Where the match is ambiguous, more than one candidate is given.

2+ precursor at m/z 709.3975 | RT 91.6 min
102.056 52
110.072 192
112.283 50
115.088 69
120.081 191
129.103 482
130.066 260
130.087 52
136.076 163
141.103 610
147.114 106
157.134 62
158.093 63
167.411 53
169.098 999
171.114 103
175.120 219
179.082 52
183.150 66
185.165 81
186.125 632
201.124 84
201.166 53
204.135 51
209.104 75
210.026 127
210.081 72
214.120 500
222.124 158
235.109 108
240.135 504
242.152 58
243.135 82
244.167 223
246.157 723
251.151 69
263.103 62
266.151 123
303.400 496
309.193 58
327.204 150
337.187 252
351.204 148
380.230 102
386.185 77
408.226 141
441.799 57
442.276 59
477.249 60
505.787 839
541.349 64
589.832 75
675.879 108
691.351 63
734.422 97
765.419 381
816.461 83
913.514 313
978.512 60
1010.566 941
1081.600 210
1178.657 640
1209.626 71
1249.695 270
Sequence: APAPAPPTQILDAR - 99%
Formula: C63H104N18O19; Calculated monoisotopic mass: 1416.7725 Da; Matched intensity: 55%; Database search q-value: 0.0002; Organism: Drosophila melanogaster; Cleavage: one end was not made by the enzyme
Fragment assignments: y_1 (175.120), y_2 (246.157), y_7 (816.461), y_8 (913.514), y_9 (1010.566), y_9^2+ (505.787), y_10 (1081.600), y_11 (1178.657), y_11^2+ (589.832), y_12 (1249.695), b_2 (169.098), b_3 (240.135), b_4 (337.187), b_5 (408.226), y_1-NH3 (158.093), b_3-H2O (222.124), a_2 (141.103), a_4 (309.193), a_5 (380.230), internal QI (242.152), internal PAP (266.151)

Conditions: organism=Drosophila melanogaster. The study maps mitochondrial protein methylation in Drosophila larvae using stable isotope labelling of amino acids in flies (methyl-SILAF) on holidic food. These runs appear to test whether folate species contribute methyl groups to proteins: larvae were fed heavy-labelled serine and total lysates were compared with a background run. Larvae grown on holidic food with light or isotope-labelled serine; total larval proteins reduced, alkylated, trypsin-digested, desalted on C18; LC-MS/MS on Q Exactive HF. The digesting enzyme was trypsin. Tandem mass spectra were obtained by HCD.